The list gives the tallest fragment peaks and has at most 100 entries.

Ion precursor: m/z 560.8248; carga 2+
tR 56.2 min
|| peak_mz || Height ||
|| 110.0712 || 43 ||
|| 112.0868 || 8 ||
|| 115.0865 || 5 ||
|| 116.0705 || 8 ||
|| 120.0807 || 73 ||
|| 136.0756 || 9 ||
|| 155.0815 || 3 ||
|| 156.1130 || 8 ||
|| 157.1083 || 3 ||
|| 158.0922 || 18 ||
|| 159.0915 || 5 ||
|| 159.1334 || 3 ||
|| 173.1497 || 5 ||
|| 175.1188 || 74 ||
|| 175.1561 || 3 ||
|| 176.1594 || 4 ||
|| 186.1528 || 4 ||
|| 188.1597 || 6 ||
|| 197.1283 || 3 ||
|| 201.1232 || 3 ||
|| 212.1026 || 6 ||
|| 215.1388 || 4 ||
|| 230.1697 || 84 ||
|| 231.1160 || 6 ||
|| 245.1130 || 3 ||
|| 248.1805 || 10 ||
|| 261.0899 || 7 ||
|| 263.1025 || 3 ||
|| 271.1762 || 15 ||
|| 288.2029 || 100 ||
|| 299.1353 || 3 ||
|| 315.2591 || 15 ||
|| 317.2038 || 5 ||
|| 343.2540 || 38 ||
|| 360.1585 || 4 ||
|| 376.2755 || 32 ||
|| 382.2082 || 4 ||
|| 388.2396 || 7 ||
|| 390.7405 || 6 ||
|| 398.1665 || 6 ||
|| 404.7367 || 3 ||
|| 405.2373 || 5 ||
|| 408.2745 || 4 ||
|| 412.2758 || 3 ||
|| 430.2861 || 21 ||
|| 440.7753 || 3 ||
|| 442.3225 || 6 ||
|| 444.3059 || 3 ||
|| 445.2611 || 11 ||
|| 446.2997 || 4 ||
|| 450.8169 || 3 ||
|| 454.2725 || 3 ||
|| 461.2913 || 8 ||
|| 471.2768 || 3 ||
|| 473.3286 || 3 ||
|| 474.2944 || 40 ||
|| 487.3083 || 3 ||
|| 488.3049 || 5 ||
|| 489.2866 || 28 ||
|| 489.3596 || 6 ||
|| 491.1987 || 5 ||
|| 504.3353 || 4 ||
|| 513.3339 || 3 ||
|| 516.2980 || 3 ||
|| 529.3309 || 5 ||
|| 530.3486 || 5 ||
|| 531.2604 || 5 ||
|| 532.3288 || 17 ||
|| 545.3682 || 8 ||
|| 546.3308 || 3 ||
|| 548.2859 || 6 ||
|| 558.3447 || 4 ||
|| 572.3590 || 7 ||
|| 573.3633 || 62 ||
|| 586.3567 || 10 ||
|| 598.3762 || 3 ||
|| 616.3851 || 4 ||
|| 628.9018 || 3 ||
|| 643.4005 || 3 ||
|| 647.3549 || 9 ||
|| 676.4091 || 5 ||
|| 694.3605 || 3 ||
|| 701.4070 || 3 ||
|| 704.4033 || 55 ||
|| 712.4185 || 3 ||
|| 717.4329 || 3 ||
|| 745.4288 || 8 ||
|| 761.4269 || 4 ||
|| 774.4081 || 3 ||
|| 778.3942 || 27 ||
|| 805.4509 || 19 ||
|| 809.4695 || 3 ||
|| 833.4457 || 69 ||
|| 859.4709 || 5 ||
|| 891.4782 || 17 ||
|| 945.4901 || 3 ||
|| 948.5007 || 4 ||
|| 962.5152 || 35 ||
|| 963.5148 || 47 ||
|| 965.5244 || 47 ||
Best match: [TMT6plex]-LMVMEIR (0.99)
Modified residues: a TMT 6/10/11-plex tag on the N-terminus
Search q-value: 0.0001
Protein match: Proteasome activator complex subunit 1 (Psme1, P97371)
Position in protein: 214-220
Measured neutral mass: 1119.635 Da
Order taken from the database: none
Ions assigned: 112.0868 imm. R-NH3 | 157.1083 y1-H2O | 158.0922 y1-NH3 | 175.1188 y1 | 230.1697 whole tag | 231.1160 int(MV) | 261.0899 int(ME) | 271.1762 y2-NH3 | 288.2029 y2 | 315.2591 a1 | 343.2540 b1 | 360.1585 int(VME) | 446.2997 a2 | 474.2944 b2 | 491.1987 int(MVME) | 531.2604 y4-NH3 | 545.3682 a3 | 548.2859 y4 | 573.3633 b3 | 647.3549 y5 | 676.4091 a4 | 704.4033 b4 | 778.3942 y6 | 805.4509 a5 | 833.4457 b5

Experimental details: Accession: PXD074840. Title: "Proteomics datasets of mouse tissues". The sample was sourced from Mus musculus. Recorded for this sample: strain: C57BL/6N; sex: male and female mixed in TMT set. enzyme=trypsin. Run on Orbitrap Exploris 240, fragmented with HCD.